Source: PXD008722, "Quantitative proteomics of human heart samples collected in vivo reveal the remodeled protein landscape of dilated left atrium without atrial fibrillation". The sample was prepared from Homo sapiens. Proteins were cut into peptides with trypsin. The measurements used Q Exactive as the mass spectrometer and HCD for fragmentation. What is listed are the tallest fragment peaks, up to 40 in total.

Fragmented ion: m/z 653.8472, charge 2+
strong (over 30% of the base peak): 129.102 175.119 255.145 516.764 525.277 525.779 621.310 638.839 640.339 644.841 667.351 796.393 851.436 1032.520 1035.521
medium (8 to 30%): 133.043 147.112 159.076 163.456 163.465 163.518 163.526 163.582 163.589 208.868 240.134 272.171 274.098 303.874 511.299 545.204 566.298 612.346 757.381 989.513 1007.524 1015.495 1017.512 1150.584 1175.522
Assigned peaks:
159.076	b2
175.119	y1
240.134	b3-H2O
255.145	y2-NH3
272.171	y2
511.299	b5
516.764	y10-NH3 2+
525.277	y10 2+
525.779	y10 2+ isotope
566.298	y11-NH3 2+
612.346	a6
640.339	b6
644.841	precursor-H2O 2+
667.351	y7
796.393	y8
851.436	b9
1007.524	a11
1017.512	b11-H2O
1032.520	y10-NH3
1035.521	b11
Top hit: ASVPREPGGPSPR (99%)
Modifications: none
Theoretical neutral mass: 1305.6789 Da
Error: +0.7 ppm
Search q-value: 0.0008
Protein: Phosphoribosylformylglycinamidine synthase (PFAS, O15067)
Protein positions: 1052-1064
Measured neutral mass: 1305.680 Da
Residues whose order the peaks leave open: A1-S2, P4-R5, P7-G9, P10-S11